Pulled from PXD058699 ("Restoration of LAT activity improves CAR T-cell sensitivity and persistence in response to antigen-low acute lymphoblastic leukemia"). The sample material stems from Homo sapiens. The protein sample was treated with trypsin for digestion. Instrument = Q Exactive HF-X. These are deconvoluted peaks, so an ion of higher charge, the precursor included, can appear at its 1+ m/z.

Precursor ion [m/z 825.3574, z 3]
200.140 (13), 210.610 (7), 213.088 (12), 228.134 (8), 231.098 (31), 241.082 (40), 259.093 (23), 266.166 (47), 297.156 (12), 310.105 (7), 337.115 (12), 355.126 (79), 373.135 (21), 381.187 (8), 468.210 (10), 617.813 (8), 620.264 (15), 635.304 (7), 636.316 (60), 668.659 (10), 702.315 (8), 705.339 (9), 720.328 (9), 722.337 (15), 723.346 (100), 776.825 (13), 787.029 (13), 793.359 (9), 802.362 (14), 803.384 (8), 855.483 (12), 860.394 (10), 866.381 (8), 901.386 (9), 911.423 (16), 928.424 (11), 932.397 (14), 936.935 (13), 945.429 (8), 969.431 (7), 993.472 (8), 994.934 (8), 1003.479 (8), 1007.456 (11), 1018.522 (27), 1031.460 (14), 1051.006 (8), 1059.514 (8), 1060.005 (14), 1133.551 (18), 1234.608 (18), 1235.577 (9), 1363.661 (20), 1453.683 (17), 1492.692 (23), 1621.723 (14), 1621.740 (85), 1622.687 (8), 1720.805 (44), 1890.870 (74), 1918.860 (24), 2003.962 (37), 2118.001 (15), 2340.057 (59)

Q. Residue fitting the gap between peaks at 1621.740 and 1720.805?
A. Gap 99.065: valine (V), residue mass 99.068.

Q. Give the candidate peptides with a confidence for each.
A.
- EENLS[+79.9663]TVEEETDYK[+4.0251]SPSADDK[+4.0251] (confidence 0.90)
- EENLST[+79.9663]VEEETDYK[+4.0251]SPSADDK[+4.0251] (confidence 0.05)
The site of the modification is ambiguous.

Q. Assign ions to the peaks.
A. y2 = 266.166, y3 = 381.187, y6 = 636.316, y7 = 723.346, y9 = 1018.522, y10 = 1133.551, y11 = 1234.608, y11^2 = 617.813, y12 = 1363.661, y13 = 1492.692, y14 = 1621.740, y15 = 1720.805, y16^2 = 911.423, y17^2 = 994.934, b2 = 259.093, b3 = 373.135, y7-18 = 705.339, y14-18^2 = 802.362, y17-98 = 1890.870, y18-98 = 2003.962, y19-98 = 2118.001, y19-98^2 = 1059.514, b2-18 = 241.082, b3-18 = 355.126, b4-18 = 468.210, a2 = 231.098, int. NL-28 = 200.140, int. NL = 228.134

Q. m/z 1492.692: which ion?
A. m/z 1492.692 is labelled y13, which refers to the last 13 residues (EETDYKSPSADDK), charge 1+.

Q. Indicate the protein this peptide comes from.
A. Isoform 3 of E3 SUMO-protein ligase ZNF451 (ZNF451, Q9Y4E5-4), residues 227 to 247.

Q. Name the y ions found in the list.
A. y2, y3, y6, y7, y9, y10, y11, y12, y13, y14, y15, y16 and y17.